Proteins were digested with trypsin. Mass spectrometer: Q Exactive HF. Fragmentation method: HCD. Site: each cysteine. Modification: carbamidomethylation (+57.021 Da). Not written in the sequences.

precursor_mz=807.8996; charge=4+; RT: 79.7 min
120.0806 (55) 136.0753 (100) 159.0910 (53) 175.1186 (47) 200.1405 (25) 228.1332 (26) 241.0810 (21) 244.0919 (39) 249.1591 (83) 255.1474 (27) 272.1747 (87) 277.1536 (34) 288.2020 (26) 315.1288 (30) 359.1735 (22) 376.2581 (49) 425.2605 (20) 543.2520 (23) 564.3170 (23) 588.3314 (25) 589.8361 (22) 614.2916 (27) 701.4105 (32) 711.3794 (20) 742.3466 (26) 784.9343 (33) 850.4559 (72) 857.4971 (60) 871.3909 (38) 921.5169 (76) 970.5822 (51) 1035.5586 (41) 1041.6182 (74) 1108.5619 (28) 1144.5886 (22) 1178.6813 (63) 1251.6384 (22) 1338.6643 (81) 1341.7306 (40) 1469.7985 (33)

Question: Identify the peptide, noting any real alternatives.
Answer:
* WINEAQEAASSDNIMVQYHALGVLYHLR [0.99]

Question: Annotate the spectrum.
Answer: {"175.1186": "y1", "288.2020": "y2", "425.2605": "y3", "588.3314": "y4", "701.4105": "y5", "857.4971": "y7", "970.5822": "y8", "1041.6182": "y9", "1178.6813": "y10", "589.8361": "y10^2", "1341.7306": "y11", "1469.7985": "y12", "784.9343": "y13^2", "850.4559": "y14^2", "1108.5619": "y19^2", "543.2520": "b4", "614.2916": "b5", "742.3466": "b6", "871.3909": "b7", "272.1747": "a2", "200.1405": "int IN-CO", "228.1332": "int IN", "244.0919": "int NE", "249.1591": "int LY-CO", "277.1536": "int LY", "315.1288": "int NEA", "359.1735": "int NIM", "136.0753": "Y immonium", "159.0910": "W immonium"}

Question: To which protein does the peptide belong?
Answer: Coatomer subunit gamma-2 (Copg2, Q9QXK3), residues 177 to 204.

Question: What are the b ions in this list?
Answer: b4, b5, b6 and b7.

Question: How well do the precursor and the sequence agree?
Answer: The m/z calculates to 807.9028, so the error is -4.0 ppm.

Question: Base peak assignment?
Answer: m/z 136.0753 is labelled Y immonium, which refers to the immonium ion of tyrosine.